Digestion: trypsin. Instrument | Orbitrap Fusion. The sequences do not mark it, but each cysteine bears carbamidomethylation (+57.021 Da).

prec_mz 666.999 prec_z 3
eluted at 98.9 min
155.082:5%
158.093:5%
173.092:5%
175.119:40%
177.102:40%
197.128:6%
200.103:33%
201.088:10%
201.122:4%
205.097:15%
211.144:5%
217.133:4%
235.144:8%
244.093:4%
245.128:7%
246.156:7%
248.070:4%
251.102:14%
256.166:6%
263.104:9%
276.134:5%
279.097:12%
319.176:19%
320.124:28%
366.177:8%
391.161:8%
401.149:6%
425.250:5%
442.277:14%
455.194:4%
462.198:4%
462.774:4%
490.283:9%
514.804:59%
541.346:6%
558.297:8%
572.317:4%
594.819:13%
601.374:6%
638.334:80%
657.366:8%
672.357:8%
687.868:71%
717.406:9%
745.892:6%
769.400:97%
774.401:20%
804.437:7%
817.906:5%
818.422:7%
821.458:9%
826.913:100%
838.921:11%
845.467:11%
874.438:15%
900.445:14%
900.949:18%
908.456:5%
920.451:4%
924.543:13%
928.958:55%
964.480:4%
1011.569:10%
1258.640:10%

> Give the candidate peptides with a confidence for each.
AAGFDYVSCSPFRVPVAR
Chance of being right: 99%

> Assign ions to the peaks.
158.093	y1-NH3
175.119	y1
177.102	GF-CO internal
197.128	VP internal
200.103	b3
205.097	GF internal
217.133	PF-CO internal
245.128	PF internal
246.156	y2
248.070	SC internal
251.102	DY-CO internal
263.104	FD internal
276.134	AGF internal
279.097	DY internal
320.124	GFD internal
391.161	AGFD internal
425.250	y4-NH3
442.277	y4
462.198	b5
462.774	y8-NH3++
514.804	y9++
541.346	y5
594.819	y10++
638.334	y11++
687.868	y12++
769.400	y13++
817.906	y14-H2O++
826.913	y14++
900.445	y15++
900.949	y15++ M+1
920.451	y16-NH3++
924.543	y8-NH3
928.958	y16++
964.480	y17++
1011.569	y9-NH3
1258.640	y11-NH3

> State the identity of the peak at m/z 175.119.
For m/z 175.119, the assignment is y1: the last residue (R), charge 1+.